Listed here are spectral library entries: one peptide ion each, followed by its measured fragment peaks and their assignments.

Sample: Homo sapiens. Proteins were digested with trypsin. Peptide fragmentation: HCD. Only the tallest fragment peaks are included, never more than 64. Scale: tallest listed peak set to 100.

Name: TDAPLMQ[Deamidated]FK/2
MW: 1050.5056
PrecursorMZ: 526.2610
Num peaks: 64
120.08 4 imm F
127.05 3
129.06 1
129.07 15
129.10 9 y1-H2O
130.09 5 y1-NH3
141.10 3 internal AP-CO
145.10 5
147.11 8 y1
153.07 1
166.97 2
169.10 3 internal AP
171.08 32
173.06 4
183.15 15 internal PL-CO
189.09 30 a2
199.07 2 b2-H2O
205.05 2
211.15 16 internal PL
217.08 100 b2
226.08 1
242.11 5
245.13 2 internal LM
252.10 2
261.09 6 internal MQ[Deamidated]
270.11 6 b3-H2O
276.17 5 y2-H2O
288.12 9 b3
294.18 27 y2
339.17 3
342.19 7 internal PLM
361.25 1
373.19 1
374.18 1 internal LMQ[Deamidated]
377.22 1
382.21 6
382.71 13 y6++
404.23 2
405.21 16 y3-H2O
408.16 4 internal MQ[Deamidated]F
423.23 6 y3
425.22 1
443.24 2
469.25 2
471.23 14 internal PLMQ[Deamidated]
542.27 3
553.28 8
554.27 21 y4
571.38 3
590.30 1
618.30 6 internal PLMQ[Deamidated]F
666.36 4
667.35 19 y5
685.43 2
689.34 1
746.40 2
763.42 10
764.40 44 y6
817.44 3
834.45 3
835.44 23 y7
950.47 3 y8
951.45 2
954.40 4
Probability: 0.99

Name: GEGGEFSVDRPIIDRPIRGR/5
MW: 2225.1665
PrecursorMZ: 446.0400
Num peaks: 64
102.06 63 imm E
110.07 12
115.05 24 internal GG
120.08 79 imm F
124.04 24
129.10 7
130.05 9
136.08 17
137.12 11
141.07 72
147.11 8
155.13 7
157.11 13 y1-H2O
159.08 72 a2
159.11 10
169.06 7 b2-H2O
170.04 7
175.12 11 y1
187.07 48 b2
201.12 7
221.13 7
231.11 14
235.11 6 internal FS
235.14 8
244.09 15 b3
249.12 6
359.03 10
360.03 31
369.23 12 y6-NH3++
377.74 34 y6++
413.24 17
413.49 9
439.03 7
450.01 15
450.28 23 y11+++
477.77 27
478.02 26
482.95 9
483.28 9 y8-NH3++
488.62 14 y12+++
498.62 11
515.97 11
521.65 21 y13+++
530.65 12
536.65 6
536.98 7
544.65 16
544.98 39
547.65 8
550.66 100 y14+++
579.67 15
585.67 8
588.35 6 y10-NH3++
593.68 15
594.01 43
596.87 16 y10++
598.38 14 y5
599.68 83 y15+++
631.02 9
636.69 19
642.69 16 y16+++
653.34 8
896.48 12
1043.55 10
Probability: 0.99

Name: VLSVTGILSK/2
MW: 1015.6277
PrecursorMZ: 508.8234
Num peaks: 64
72.08 62 imm V
84.05 6
84.08 6 imm K-NH3
86.10 100 imm L/I
101.07 4
104.05 5
110.07 5
120.08 20
129.10 10 y1-H2O
130.09 6 y1-NH3
136.08 9
143.12 2
147.11 8 y1
159.09 4
159.11 6 internal SV-CO
173.13 6 internal LS-CO
175.12 7
177.10 3
185.16 94 a2
187.11 2 internal SV
197.13 4
201.12 13 internal LS
213.16 35 b2
233.17 4
234.15 8 y2
259.14 2
262.12 4
272.17 6
282.18 9 b3-H2O
300.19 8 b3
327.17 4
345.18 3 internal SVTG
347.23 12 y3
361.19 2
381.19 4
393.74 4 y8-H2O++
430.27 2
440.25 6
450.28 4 y9-H2O++
458.26 6
462.23 6
499.82 4 prec-H2O++
514.30 4
517.33 9 y5
545.30 2
551.80 8
553.34 5
575.31 5
601.31 2
606.36 3
618.38 25 y6
619.38 6
703.42 2
706.36 2
717.45 12 y7
718.45 5
786.47 3 y8-H2O
804.48 93 y8
814.46 3
819.42 2
840.45 2
868.44 2
899.56 2 y9-H2O
917.57 9 y9
Probability: 0.99